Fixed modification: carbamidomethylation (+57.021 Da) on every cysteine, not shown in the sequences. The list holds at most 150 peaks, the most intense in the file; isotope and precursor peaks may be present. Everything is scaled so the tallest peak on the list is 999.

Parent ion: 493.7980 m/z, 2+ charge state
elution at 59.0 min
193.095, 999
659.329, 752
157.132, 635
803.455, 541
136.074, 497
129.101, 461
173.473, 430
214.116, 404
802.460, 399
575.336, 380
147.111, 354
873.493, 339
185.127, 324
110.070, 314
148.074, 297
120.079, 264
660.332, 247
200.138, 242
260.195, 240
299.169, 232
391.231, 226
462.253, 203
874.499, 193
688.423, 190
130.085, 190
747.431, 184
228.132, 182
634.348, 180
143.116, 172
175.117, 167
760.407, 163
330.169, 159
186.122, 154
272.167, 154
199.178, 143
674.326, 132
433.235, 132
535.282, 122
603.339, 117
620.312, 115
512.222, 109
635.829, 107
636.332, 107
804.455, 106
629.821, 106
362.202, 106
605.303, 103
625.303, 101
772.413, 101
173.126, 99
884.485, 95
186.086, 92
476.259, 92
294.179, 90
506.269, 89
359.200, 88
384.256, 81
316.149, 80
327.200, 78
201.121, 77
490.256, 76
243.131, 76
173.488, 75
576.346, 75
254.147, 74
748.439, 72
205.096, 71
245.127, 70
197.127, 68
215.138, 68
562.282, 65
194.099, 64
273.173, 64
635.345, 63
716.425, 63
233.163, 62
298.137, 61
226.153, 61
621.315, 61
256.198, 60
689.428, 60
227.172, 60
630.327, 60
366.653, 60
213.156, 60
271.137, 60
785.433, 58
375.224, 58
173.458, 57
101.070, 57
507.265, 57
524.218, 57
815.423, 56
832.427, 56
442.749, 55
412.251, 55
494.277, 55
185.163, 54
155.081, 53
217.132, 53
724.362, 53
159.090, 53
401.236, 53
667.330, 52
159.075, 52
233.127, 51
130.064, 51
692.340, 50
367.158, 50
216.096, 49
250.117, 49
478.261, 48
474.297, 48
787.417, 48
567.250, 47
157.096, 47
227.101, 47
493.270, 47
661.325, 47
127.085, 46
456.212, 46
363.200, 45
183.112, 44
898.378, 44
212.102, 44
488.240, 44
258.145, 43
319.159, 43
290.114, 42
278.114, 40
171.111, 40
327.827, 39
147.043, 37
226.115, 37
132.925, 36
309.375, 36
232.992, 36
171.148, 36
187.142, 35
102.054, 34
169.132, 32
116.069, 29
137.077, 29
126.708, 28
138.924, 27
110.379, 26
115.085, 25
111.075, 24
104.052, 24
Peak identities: 147.111 (y1 +K), 260.195 (y2 +I), 375.224 (y3 +D), 462.253 (y4 +S), 575.336 (y5 +I), 688.423 (y6 +I), 802.460 (y7 +N), 873.493 (y8 +A), 185.127 (b2 +IA), 299.169 (b3 +N), 412.251 (b4 +I), 129.101 (y1-H2O), 130.085 (y1-NH3), 785.433 (y7-NH3), 157.132 (a2), 384.256 (a4), 298.137 (internal-ISD-H2O), 316.149 (internal-ISD), 689.428 (y6 isotope), 874.499 (y8 isotope)
Candidates:
1) IANIISDIK, very high
Formula: C44H79N11O14 | Calculated mass: 985.5808 Da | Precursor error: +0.7 ppm | Stretches of unproven order: none

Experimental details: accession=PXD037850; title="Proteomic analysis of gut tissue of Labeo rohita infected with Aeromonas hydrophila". Origin (species): Labeo rohita. Conditions of this sample: material: intestine tissue; treatment: vehicle (PBS injection); time: 48 hours post infection. Digestion was done with trypsin. Tandem mass spectra were obtained on Orbitrap Fusion by means of HCD fragmentation.